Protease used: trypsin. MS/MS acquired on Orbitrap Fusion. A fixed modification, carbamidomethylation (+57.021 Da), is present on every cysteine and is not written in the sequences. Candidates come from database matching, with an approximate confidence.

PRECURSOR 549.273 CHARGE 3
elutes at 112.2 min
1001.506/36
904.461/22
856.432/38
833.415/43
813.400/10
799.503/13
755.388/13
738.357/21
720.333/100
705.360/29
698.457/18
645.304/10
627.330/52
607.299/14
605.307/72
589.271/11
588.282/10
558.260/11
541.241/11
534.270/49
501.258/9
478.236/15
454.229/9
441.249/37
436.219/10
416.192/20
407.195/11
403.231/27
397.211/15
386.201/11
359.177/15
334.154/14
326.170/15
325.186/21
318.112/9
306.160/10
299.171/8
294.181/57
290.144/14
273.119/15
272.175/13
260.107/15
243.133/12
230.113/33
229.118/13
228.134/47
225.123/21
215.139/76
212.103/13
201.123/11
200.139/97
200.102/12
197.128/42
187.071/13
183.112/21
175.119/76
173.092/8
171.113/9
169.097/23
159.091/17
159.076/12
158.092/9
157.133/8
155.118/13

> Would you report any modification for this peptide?
No.

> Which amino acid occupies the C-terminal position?
Arginine, R.

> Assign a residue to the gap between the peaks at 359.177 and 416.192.
The gap equals 57.015 and corresponds to glycine (G), which has a residue mass of 57.021.

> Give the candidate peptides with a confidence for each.
NLMGAASPAIDAMIDR
Chance of being right: 99%

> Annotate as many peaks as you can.
158.09 y1-NH3 | 159.08 int(AS) | 169.10 int(PA) | 175.12 y1 | 187.07 int(DA) | 200.10 int(GAA) | 200.14 a2 | 201.12 int(ID-CO) | 212.10 int(AAS-H2O) | 228.13 b2 | 229.12 int(ID) | 230.11 int(AAS) | 260.11 int(MGA) | 273.12 y2-NH3 | 290.14 y2 | 318.11 int(DAM) | 359.18 b3 | 386.20 y3-NH3 | 397.21 int(PAID) | 403.23 y3 | 416.19 b4 | 501.26 y9++ | 534.27 y4 | 541.24 b6-NH3 | 588.28 y5-NH3 | 605.31 y5 | 607.30 y12-NH3++ | 645.30 b7 | 720.33 y6 | 813.40 b9 | 833.42 y7 | 904.46 y8 | 1001.51 y9
Probably mixed in: ELTQWFFK (2+), giving 243.13 b2 | 294.18 y2 | 441.25 y3 | 627.33 y4 | 755.39 y5 | 856.43 y6